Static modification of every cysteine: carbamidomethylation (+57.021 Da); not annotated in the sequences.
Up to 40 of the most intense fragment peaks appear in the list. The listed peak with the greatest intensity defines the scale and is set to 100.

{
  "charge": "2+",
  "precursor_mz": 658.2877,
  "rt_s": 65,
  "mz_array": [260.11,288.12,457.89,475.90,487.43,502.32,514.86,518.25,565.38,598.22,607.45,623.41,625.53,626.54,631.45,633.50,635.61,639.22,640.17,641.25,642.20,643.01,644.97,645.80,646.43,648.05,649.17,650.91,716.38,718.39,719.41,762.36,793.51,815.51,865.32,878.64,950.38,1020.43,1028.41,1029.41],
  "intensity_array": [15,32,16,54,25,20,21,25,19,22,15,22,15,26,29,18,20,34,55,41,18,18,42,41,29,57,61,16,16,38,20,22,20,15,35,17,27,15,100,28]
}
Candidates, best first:
1. TWYM(ox)SINTHF 0.99
Formula: C61H82N14O17S
Matched intensity: 37%
Bond coverage: 5 of 9
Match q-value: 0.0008
Order not fixed by the main ion series: T1-W2, N7-F10
Peak labels:
  1028.41 y_8
  649.17 precursor-H2O(2+)
  718.39 y_6
  865.32 y_7
  288.12 b_2
  631.45 y_5
  1029.41 y_8+i
  518.25 y_4
  598.22 b_4
  514.86 y_8(2+)
  719.41 y_6+i
  260.11 a_2

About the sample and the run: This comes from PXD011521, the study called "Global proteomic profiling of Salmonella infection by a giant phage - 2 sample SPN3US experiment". Digestion of the proteins employed trypsin. Measured on LTQ Orbitrap Velos. MS2 resolution: low (0.5 m/z tolerance).